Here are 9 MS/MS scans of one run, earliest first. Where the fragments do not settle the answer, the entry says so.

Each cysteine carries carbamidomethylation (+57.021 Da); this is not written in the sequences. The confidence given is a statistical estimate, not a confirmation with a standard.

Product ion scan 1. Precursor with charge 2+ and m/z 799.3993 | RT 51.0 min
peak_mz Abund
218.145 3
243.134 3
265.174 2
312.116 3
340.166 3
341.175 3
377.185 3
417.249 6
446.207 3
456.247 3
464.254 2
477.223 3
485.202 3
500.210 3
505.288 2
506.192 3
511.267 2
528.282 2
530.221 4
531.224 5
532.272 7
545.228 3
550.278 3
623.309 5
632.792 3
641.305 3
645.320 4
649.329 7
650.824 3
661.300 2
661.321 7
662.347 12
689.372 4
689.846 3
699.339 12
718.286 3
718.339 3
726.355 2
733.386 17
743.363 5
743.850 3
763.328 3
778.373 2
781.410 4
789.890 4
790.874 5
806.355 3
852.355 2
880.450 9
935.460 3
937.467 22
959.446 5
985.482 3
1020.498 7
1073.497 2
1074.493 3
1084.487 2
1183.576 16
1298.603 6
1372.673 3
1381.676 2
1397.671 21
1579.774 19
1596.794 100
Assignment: ISVN(-nh3)YTGFAGTSQAAK
Probability correct: 40%
Other possibilities: none in contention
Annotated peaks:
377.185: int. TGFA
417.249: y4
645.320: y7-NH3
661.321: b6
662.347: y7
699.339: y14^2
718.339: b7
733.386: y8
790.874: precursor-NH3^2
880.450: y9
937.467: y10
1183.576: y12-H2O
1298.603: y13
1397.671: y14

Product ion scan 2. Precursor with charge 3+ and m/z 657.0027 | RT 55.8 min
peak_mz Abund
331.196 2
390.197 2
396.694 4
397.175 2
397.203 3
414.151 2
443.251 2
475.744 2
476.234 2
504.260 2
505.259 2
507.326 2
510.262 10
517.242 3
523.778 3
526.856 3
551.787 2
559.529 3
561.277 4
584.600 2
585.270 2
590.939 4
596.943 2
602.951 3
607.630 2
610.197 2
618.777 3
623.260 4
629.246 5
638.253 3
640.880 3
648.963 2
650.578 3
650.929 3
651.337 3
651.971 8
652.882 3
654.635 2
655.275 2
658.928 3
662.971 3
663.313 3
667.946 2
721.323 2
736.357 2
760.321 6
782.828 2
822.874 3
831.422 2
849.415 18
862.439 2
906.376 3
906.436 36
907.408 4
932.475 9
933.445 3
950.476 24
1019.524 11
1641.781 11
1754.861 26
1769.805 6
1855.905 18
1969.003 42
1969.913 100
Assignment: ITIDKDYTIGGS(-h2o)GYLQDK
Probability correct: 80%
Other possibilities: ITIDKDYTIGGSGYLQD(-h2o)K (5%)
Annotated peaks (top candidate):
390.197: y3
396.694: y7^2
443.251: b4
475.744: b8^2
510.262: y10^2
523.778: b9-NH3^2
551.787: b10-H2O^2
651.337: precursor-NH3^3
831.422: b7-H2O
849.415: y8
906.436: y9
932.475: b8-H2O
933.445: b8-NH3
950.476: b8
1019.524: y10
1641.781: y15
1754.861: y16
1855.905: y17
1969.003: precursor

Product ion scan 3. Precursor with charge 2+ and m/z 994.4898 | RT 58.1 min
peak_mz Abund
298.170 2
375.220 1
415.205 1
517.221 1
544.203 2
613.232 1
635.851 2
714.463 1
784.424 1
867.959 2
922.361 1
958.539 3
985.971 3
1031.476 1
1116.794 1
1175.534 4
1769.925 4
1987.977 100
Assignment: no confident match

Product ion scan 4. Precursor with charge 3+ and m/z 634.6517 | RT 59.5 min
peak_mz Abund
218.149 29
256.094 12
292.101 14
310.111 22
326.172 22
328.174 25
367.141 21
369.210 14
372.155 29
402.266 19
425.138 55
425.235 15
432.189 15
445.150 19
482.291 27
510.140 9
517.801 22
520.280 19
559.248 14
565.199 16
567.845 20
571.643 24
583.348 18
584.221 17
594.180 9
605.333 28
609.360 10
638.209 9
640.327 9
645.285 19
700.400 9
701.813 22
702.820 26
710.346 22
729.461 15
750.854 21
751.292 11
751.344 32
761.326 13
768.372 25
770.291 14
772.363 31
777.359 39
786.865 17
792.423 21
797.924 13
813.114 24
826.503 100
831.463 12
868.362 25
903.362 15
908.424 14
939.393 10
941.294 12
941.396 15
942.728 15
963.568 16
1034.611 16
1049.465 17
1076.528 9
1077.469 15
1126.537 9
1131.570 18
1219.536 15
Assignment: N(deam)GHDGTWVAHPDLVAIAK
Probability correct: 85%
Other possibilities: none in contention
Annotated peaks:
218.149: y2
292.101: b3-H2O
310.111: b3
326.172: int. PDL
402.266: y4
425.138: b4
482.291: y9^2
517.801: y10^2
565.199: b6-H2O
609.360: int. PDLVAI
729.461: y7
750.854: b14^2
751.292: b7-H2O
777.359: b15-H2O^2
826.503: y8
868.362: b8
939.393: b9
963.568: y9
1034.611: y10

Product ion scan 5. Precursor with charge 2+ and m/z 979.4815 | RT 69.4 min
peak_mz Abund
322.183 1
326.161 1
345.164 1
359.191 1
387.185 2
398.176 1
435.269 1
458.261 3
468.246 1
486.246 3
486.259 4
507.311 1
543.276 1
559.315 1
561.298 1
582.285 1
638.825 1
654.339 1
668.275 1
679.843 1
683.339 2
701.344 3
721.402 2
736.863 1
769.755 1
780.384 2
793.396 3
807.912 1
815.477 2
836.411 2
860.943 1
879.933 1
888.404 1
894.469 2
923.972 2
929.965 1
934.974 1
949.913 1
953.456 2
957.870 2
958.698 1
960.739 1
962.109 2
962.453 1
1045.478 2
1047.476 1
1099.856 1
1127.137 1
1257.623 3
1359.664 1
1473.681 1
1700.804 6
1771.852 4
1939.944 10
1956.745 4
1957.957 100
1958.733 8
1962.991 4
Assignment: none found

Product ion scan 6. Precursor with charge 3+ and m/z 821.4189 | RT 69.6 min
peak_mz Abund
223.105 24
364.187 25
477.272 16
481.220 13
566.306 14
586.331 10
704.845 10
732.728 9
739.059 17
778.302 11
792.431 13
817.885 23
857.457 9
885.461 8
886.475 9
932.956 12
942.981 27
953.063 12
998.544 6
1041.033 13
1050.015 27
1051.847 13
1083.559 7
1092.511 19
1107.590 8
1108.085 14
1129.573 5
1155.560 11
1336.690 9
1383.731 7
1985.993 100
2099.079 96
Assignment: SYILTDGENVIQTAEKNPISNR
Probability correct: 90%
Other possibilities: none in contention
Annotated peaks:
223.105: a2
364.187: b3
477.272: b4
586.331: y5
792.431: y14^2
885.461: y16^2
942.981: y17^2
1041.033: y19-H2O^2
1985.993: y18
2099.079: y19

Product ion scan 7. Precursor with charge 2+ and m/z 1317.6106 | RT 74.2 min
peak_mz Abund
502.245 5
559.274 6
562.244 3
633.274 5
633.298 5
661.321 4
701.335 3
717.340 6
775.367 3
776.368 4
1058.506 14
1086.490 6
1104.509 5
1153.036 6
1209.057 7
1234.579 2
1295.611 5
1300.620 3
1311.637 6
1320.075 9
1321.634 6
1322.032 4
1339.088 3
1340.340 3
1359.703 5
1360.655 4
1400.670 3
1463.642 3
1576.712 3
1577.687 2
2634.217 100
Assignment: DLTTAGASASDIMNN(deam)IPSVNVDQDGK
Probability correct: 50%
Other possibilities: DLTTAGASASDIMN(deam)NIPSVNVDQDGK (40%)
Annotated peaks (top candidate):
502.245: b5
559.274: b6
562.244: y5
661.321: y6
717.340: b8
775.367: y7
1058.506: y10
1153.036: y23^2
1234.579: b13
1400.670: y13
1463.642: b15
1576.712: b16
2634.217: precursor

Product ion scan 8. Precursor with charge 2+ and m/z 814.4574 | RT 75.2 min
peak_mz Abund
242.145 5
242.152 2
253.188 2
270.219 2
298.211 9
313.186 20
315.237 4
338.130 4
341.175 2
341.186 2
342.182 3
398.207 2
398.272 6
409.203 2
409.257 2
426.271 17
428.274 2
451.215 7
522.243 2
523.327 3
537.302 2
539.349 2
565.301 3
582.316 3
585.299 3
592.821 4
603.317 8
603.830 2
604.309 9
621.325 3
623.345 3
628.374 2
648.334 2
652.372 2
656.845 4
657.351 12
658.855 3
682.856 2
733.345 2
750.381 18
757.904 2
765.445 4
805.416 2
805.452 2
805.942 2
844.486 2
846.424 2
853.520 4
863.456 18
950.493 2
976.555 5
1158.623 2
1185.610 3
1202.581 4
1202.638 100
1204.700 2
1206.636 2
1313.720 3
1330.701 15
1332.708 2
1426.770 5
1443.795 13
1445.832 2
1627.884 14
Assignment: LAIQPELLFSTQGT(-h2o)K
Probability correct: 60%
Other possibilities: LAIQPELLFST(-h2o)QGTK (15%); LAIQPELLFS(-h2o)TQGTK (10%)
Annotated peaks (top candidate):
242.152: int. IQ
270.219: a3
298.211: b3
313.186: int. AIQ
398.207: y4-NH3
426.271: b4
523.327: b5
585.299: y6-H2O
592.821: y11-H2O^2
603.317: y6
652.372: b6
656.845: y12-H2O^2
657.351: y12-NH3^2
733.345: y7-NH3
750.381: y7
757.904: y14^2
765.445: b7
805.452: precursor-H2O^2
805.942: precursor-NH3^2
846.424: y8-NH3
863.456: y8
976.555: y9
1185.610: y11-NH3
1202.638: y11
1330.701: y12
1426.770: y13-NH3
1443.795: y13

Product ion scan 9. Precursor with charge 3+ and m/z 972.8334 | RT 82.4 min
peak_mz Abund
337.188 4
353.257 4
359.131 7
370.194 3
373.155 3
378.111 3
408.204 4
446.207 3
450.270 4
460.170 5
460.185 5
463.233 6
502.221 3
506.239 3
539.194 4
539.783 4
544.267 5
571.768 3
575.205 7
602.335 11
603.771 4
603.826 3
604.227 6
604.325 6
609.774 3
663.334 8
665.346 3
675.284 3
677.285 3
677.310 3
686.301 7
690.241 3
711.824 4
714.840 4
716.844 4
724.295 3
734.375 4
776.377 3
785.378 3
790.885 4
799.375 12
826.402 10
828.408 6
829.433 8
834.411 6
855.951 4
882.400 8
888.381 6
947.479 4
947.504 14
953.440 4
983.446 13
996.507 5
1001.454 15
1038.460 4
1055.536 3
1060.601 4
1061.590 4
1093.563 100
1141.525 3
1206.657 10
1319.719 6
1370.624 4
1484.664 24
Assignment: N(deam)TYFNQITASTQGGLIIPGIYSLSNSR
Probability correct: 35%
Other possibilities: NTYFN(deam)QITASTQGGLIIPGIYSLSNSR (30%); NTYFNQ(deam)ITASTQGGLIIPGIYSLSNSR (25%)
Annotated peaks (top candidate):
446.207: y4-NH3
463.233: y4
603.826: y11^2
663.334: y6
826.402: y7
829.433: y16-NH3^2
882.400: b7
983.446: b8
996.507: y9
1093.563: y10
1141.525: b10
1206.657: y11
1319.719: y12
1370.624: b12
1484.664: b14

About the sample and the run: Sample source (organism): Flavobacterium johnsoniae. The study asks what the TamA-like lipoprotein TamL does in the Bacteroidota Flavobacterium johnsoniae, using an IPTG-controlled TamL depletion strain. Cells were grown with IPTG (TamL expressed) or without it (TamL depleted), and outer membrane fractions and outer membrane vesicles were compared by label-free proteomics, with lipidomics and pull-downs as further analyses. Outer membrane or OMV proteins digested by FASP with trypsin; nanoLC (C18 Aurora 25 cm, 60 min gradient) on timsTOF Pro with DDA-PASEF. Experimental condition: medium: CYE medium. Digestion was done with trypsin. MS used: timsTOF Pro.